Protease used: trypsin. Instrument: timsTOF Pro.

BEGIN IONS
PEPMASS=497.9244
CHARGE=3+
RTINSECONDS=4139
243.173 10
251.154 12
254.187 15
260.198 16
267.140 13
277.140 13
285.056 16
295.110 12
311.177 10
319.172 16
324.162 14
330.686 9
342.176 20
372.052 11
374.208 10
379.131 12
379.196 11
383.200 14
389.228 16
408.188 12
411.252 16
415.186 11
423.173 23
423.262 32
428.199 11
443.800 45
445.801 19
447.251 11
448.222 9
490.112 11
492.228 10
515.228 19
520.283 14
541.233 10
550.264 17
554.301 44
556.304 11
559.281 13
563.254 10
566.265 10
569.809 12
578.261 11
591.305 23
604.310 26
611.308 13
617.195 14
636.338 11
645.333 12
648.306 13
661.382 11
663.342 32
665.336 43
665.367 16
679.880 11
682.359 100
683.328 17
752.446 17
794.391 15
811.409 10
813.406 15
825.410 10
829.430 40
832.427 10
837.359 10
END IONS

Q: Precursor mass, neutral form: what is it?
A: From (m/z − 1.00728) × 3 we get 1490.751 Da.

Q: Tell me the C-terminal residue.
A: Lysine, i.e. K.

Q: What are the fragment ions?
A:
260.198: y2 +LK
423.262: y3 +Y
554.301: y4 +M
682.359: y5 +Q
829.430: y6 +F
379.196: b3 +SKY
550.264: b5 +GN
663.342: b6 +L
243.173: y2-NH3
665.336: y5-NH3
645.333: b6-H2O
423.173: internal QMY
448.222: internal YGNL

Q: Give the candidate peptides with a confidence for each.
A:
1. SKYGNLFQMYLK | 99%